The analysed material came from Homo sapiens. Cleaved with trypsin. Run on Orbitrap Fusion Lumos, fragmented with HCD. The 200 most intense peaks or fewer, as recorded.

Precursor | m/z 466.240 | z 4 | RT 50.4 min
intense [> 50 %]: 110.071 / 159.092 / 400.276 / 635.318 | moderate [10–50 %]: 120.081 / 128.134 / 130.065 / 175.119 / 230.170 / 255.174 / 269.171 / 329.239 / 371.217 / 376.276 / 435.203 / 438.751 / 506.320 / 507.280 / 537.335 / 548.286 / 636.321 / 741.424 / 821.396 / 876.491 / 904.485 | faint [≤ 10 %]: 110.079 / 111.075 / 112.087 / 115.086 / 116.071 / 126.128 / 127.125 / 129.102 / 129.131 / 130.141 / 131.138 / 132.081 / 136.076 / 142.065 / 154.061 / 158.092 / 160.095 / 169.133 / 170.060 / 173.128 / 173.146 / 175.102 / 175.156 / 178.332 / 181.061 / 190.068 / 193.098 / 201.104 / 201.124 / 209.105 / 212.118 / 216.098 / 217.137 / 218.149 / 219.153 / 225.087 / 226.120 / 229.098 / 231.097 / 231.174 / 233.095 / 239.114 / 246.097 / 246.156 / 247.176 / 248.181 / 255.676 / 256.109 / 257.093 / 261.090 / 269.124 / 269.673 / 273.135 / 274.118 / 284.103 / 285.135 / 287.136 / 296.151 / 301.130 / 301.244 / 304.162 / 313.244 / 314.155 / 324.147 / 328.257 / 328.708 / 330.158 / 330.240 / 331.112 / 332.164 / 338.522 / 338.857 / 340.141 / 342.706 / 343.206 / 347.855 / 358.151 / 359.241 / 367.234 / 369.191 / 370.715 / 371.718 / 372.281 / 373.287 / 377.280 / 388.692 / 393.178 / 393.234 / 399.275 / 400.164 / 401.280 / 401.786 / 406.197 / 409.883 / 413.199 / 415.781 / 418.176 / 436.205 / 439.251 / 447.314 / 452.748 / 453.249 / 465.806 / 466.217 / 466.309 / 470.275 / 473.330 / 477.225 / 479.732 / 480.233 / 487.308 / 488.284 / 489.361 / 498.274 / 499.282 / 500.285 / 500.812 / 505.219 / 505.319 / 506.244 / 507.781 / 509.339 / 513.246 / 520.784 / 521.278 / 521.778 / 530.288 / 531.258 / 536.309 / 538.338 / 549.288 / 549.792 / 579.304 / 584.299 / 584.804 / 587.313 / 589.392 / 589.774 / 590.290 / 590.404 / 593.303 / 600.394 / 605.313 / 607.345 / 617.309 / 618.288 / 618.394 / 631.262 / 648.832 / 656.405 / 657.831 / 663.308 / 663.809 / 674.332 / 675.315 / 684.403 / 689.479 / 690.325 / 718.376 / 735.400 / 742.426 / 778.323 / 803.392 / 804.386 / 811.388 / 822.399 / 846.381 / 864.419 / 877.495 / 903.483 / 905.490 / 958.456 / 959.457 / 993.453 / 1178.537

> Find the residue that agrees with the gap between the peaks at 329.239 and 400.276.
Gap 71.037: alanine (A), residue mass 71.037.

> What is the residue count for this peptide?
Peptide length = 13 residues.

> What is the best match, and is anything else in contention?
(+229.16)-VAHFGYHWSLMER
Probability: 99%
Competing matches: none

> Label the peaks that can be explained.
ion	m/z
y1	175.12
y2	304.16
y3	435.20
y4	548.29
y5	635.32
y6	821.40
y7	958.46
y7^2	479.73
y9	1178.54
y9^2	589.77
y10^2	663.31
b1	329.24
b2	400.28
b3	537.34
b3^2	269.17
b4	684.40
b4^2	342.71
b5	741.42
b5^2	371.22
b6	904.49
b6^2	452.75
b7^2	521.28
b7^3	347.86
b8^3	409.88
b9^2	657.83
y1-NH3	158.09
y2-NH3	287.14
y3-NH3	418.18
y4-NH3	531.26
y5-H2O	617.31
y5-NH3	618.29
y6-H2O	803.39
b8-H2O^2	605.31
b9-H2O^2	648.83
a1	301.24
a2	372.28
a3	509.34
a4	656.41
a6	876.49
internal SL-CO	173.13
internal SL	201.12
internal AH	209.11
internal ME-CO	233.10
internal WS-H2O	256.11
internal ME	261.09
internal YH-CO	273.14
internal WS	274.12
internal HF	285.14
internal HW-CO	296.15
internal YH	301.13
internal SLM-H2O	314.16
internal HW	324.15
internal SLM	332.16
internal GYH	358.15
internal HFGY	505.22
immonium H	110.07
immonium R-NH3	112.09
immonium F	120.08
immonium Y	136.08
immonium W	159.09
intact tag	230.17
reporter ion	126.13
reporter ion	127.13
reporter ion	128.13
reporter ion	129.13
reporter ion	130.14
reporter ion	131.14
immonium H 13C	111.08
immonium W 13C	160.10
intact tag 13C	231.17
b3^2 13C	269.67
b1 13C	330.24
b4^2 13C	343.21
b5^2 13C	371.72
a2 13C	373.29
b2 13C	401.28
y3 13C	436.21
b6^2 13C	453.25
y7^2 13C	480.23
b7^2 13C	521.78
b3 13C	538.34
y4 13C	549.29
y5 13C	636.32
y10^2 13C	663.81
b5 13C	742.43
y6 13C	822.40
a6 13C	877.50
b6 13C	905.49
y7 13C	959.46

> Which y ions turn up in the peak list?
y1, y2, y3, y4, y5, y6, y7, y9 and y10.

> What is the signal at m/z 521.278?
m/z 521.278 is identified as b7^2, representing the first 7 residues (VAHFGYH), charge 2+.